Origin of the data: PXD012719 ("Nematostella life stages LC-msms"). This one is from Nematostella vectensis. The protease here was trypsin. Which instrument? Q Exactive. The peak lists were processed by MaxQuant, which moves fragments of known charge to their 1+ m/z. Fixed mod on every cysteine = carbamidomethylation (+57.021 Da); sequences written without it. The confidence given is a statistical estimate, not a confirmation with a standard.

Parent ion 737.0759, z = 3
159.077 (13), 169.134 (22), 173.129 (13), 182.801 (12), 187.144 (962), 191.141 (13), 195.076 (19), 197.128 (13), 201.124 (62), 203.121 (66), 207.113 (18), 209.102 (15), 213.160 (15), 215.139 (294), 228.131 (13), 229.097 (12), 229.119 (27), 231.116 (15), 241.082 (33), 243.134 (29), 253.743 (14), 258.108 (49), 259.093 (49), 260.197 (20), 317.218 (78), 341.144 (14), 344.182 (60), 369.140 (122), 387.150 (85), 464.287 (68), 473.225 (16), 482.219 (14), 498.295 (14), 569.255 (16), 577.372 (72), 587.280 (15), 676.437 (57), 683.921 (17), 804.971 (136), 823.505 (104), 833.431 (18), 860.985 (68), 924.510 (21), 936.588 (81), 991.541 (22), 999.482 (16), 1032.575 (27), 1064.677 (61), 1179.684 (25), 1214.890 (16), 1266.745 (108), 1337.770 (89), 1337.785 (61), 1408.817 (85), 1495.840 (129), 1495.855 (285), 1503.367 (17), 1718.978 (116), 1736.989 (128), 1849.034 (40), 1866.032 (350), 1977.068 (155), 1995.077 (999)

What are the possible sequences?
- TLEEQISAASDKLFVLFGLK: 0.99

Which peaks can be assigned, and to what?
y18 1995.077; a2 187.144; y17 1866.032; b2 215.139; y14 1495.855; y18-H2O 1977.068; y15^2 804.971; y16 1736.989; internal EEQ-H2O 369.140; y16-H2O 1718.978; y11 1266.745; y7 823.505; y13 1408.817; internal EEQ 387.150; y8 936.588; y3 317.218; y5 577.372; y4 464.287; internal IS 201.124; y12 1337.785; y9 1064.677; b3 344.182; y6 676.437; internal EQ 258.108; internal EE 259.093; internal EE-H2O 241.082; internal LE 243.134; y17-H2O^2 924.510; y2 260.197; b4 473.225; internal VL 213.160; internal SA 159.077; b2-H2O 197.128; internal IS-CO 173.129

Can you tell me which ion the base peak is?
m/z 1995.077 is y18: the last 18 residues (EEQISAASDKLFVLFGLK), charge 1+.

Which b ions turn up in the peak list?
b2, b3 and b4.

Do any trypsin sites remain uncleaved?
Cleavage was missed after K12, for a total of 1.